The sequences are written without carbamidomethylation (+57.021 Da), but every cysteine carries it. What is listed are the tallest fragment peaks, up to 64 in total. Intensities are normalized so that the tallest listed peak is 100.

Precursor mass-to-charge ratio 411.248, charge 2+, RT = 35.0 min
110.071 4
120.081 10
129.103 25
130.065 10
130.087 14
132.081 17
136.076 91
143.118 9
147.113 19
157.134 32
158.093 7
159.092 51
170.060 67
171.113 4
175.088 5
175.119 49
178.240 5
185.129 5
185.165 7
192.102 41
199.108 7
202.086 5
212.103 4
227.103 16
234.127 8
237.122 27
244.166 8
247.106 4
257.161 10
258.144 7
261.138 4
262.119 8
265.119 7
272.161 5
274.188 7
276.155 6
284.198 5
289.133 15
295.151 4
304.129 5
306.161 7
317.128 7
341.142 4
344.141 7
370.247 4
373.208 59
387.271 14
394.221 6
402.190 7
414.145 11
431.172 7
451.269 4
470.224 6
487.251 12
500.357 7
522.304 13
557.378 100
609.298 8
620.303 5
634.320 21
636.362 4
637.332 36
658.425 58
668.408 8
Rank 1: YTGLIVR
Match confidence: very high
Next best: none found
Formula: C38H64N10O10
Intensity explained: 38%
Backbone bonds with an ion: 6 of 6
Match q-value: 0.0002
Precursor neutral mass: 820.481 Da
Residues whose order the peaks leave open: none
Fragment ions: 136.076: imm. Y | 158.093: y1-NH3 | 175.119: y1 | 237.122: a2 | 247.106: b2-H2O | 257.161: y2-NH3 | 265.119: b2 | 272.161: internal-TGL | 274.188: y2 | 284.198: internal-GLI | 304.129: b3-H2O | 370.247: y3-NH3 | 387.271: y3 | 500.357: y4 | 557.378: y5 | 658.425: y6

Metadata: The analysed material came from Moorella thermoacetica ATCC 39073. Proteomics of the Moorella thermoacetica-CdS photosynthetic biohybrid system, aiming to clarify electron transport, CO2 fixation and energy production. Sample conditions: strain: ATCC 39073. enzyme=trypsin. MS2 spectra: HCD, acquired on Orbitrap Fusion Lumos.